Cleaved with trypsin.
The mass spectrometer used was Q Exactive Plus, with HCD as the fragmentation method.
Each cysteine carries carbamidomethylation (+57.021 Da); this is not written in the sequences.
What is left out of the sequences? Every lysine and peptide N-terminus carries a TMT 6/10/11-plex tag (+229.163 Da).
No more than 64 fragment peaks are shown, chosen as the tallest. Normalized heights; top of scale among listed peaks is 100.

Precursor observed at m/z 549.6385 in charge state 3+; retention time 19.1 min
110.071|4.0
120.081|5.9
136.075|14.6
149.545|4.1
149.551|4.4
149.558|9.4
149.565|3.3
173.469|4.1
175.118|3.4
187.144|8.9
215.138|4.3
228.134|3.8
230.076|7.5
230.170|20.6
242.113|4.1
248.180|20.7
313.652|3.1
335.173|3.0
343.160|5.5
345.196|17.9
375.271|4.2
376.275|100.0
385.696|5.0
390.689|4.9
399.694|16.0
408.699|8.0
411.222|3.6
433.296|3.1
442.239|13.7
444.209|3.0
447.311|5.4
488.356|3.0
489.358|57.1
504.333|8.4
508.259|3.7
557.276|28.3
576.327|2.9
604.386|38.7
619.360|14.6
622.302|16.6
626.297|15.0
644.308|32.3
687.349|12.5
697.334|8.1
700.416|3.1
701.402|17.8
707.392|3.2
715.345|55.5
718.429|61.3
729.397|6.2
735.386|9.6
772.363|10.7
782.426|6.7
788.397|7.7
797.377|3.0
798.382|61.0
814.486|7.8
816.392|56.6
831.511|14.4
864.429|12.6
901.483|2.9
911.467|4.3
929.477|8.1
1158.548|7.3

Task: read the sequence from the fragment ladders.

Precursor record: m/z 549.6385 | charge 3+ | neutral mass 1645.894 Da.

y ions: C-terminus first, starting mass water plus a proton (19.018):
y1 376.275: +357.257 = K(+229.16)
y2 489.358: +113.083 = L/I
y3 604.386: +115.028 = D
y4 718.429: +114.043 = N
y5 831.511: +113.082 = L/I
Remainder from the last y ion to MH+: 815.39 = a stretch that the mass alone does not identify

Start at 1.007 (a proton) and follow the b series from the N-terminus:
b1 345.196: +344.189 = D with the terminal +229.16
b3 557.276: +212.080 = a gap, perhaps D + P
b4 644.308: +87.032 = S
b5 715.345: +71.037 = A
b6 816.392: +101.047 = T
b7 929.477: +113.085 = L/I
b9 1158.548: +229.071 = a gap, perhaps D + N
Delta (MH+ - H2O - last b): 470.34 = a gap, perhaps K(+229.16) + L/I

The steps fix D<gap 212.080>SATLNDLK, where a mass stands for residues that they leave open. Leu and Ile weigh the same, so both are written L.

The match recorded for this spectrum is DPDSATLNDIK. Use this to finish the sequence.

Gap 212.080 -> PD (212.080)
The whole peptide comes to 1645.893 Da, against 1645.894 measured.

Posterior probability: 0.99
Peak identities:
y1: 376.275
y4: 718.429
b6-H2O: 798.382
y2: 489.358
b6: 816.392
b5: 715.345
y3: 604.386
b4: 644.308
b3: 557.276
cleaved tag: 230.170
b1: 345.196
y4-NH3: 701.402
b4-H2O: 626.297
y5: 831.511
a5: 687.349
int(TL-CO): 187.144
b5-H2O: 697.334
b7: 929.477
y5-NH3: 814.486
a6: 788.397
int(ND): 230.076
b9: 1158.548
int(LND): 343.160
b7-H2O: 911.467
int(TL): 215.138
int(LN): 228.134
y4-H2O: 700.416
int(TLND): 444.209
a7: 901.483